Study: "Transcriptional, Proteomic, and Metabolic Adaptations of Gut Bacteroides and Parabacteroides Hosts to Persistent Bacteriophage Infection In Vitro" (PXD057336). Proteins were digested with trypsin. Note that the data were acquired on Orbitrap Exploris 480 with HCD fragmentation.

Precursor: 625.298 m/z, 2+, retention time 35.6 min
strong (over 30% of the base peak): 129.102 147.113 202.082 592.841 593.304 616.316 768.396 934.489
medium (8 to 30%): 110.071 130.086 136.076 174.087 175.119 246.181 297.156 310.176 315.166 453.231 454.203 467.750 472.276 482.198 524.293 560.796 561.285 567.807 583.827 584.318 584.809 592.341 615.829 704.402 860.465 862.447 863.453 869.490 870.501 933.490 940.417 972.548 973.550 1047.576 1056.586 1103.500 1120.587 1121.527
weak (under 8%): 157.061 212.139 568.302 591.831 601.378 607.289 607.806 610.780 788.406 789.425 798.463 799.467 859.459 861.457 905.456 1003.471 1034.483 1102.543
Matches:
- GGTEHPM(+15.99)TLYK [99%]
Theoretical neutral mass: 1248.5809 Da
Backbone bonds with an ion: 4 of 10
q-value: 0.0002
Measured neutral mass: 1248.581 Da
Order taken from the database: G1-E4, P6-L9
Peak identities: [(110.071, "imm H"), (129.102, "y1-H2O"), (130.086, "y1-NH3"), (136.076, "imm Y"), (147.113, "y1"), (310.176, "y2"), (453.231, "y7++"), (454.203, "a5"), (482.198, "b5"), (704.402, "y6-CH4SO"), (768.396, "y6"), (905.456, "y7"), (940.417, "b9")]